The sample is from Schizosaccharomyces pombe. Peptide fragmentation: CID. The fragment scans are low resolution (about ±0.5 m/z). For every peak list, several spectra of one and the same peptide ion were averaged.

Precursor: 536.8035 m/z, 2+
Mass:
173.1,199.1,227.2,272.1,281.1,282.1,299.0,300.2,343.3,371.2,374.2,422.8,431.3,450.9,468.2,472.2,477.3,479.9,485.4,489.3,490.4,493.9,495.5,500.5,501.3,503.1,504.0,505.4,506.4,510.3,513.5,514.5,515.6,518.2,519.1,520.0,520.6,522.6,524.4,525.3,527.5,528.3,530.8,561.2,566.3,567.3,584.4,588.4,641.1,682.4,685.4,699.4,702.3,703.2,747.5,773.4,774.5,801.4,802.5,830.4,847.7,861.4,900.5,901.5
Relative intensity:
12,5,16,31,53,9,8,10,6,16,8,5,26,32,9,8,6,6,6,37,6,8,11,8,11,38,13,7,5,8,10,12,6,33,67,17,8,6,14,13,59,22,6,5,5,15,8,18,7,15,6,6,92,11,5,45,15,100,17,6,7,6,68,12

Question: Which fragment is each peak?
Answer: 173.1 is b2; 272.1 is b3; 343.3 is a4; 371.2 is b4; 374.2 is y3; 450.9 is y8^2; 468.2 is b5-NH3; 472.2 is y4-NH3; 489.3 is y4; 490.4 is y4 13C; 527.5 is p-H2O^2; 566.3 is b6-H2O; 567.3 is b6-NH3; 584.4 is b6; 588.4 is y5; 682.4 is b7-NH3; 685.4 is y6-NH3; 699.4 is b7; 702.3 is y6; 703.2 is y6 13C; 801.4 is y7; 802.5 is y7 13C; 900.5 is y8; 901.5 is y8 13C

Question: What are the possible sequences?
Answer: TAVVNVDNLK (confident, 99%)

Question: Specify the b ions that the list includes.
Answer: b2, b3, b4, b6 and b7.

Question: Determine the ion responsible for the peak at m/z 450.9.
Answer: m/z 450.9 = y8^2; the last 8 residues (VVNVDNLK), charge 2+.